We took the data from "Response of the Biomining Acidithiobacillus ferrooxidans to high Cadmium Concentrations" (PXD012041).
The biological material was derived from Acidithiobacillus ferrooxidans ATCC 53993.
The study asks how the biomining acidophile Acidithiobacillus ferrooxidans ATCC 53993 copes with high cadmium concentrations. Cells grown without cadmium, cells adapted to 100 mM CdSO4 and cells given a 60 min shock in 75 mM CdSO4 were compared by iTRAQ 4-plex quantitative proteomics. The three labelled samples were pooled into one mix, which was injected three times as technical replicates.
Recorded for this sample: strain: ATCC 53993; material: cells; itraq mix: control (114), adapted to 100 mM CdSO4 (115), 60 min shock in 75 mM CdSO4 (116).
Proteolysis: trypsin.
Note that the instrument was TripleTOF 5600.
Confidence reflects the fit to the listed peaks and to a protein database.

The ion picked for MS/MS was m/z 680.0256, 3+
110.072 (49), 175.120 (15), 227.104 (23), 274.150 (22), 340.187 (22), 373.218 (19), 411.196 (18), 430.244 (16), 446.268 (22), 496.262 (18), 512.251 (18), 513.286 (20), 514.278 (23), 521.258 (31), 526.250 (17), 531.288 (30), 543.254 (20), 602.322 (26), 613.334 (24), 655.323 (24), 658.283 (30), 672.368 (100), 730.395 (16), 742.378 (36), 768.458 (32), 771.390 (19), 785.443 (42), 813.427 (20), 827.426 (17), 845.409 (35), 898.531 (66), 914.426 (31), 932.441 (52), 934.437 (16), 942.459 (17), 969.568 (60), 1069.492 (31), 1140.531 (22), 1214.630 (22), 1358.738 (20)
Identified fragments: 175.120 = y1 +R, 446.268 = y4 +IAS, 672.368 = y6 +PE, 785.443 = y7 +L, 898.531 = y8 +L, 969.568 = y9 +A, 274.150 = b1 +(itraq4)-E, 373.218 = b2 +V, 430.244 = b3 +G, 531.288 = b4 +T, 602.322 = b5 +A, 730.395 = b6 +Q, 845.409 = b7 +D, 932.441 = b8 +S, 1069.492 = b9 +H, 1140.531 = b10 +A, 513.286 = b4-H2O, 914.426 = b8-H2O, 526.250 = b9-H2O++, 340.187 = internal-LPE, 110.072 = imm. H
Match: (itraq4)-EVGTAQDSHALLPEIASR
How sure: secure, 99%
Modifications: an iTRAQ 4-plex tag on the N-terminus | Precursor error: -3.1 ppm | Matched intensity: 62% | Bonds covered: 14 of 17 | Protein's organism: Acidithiobacillus ferrooxidans | Precursor neutral mass: 2037.055 Da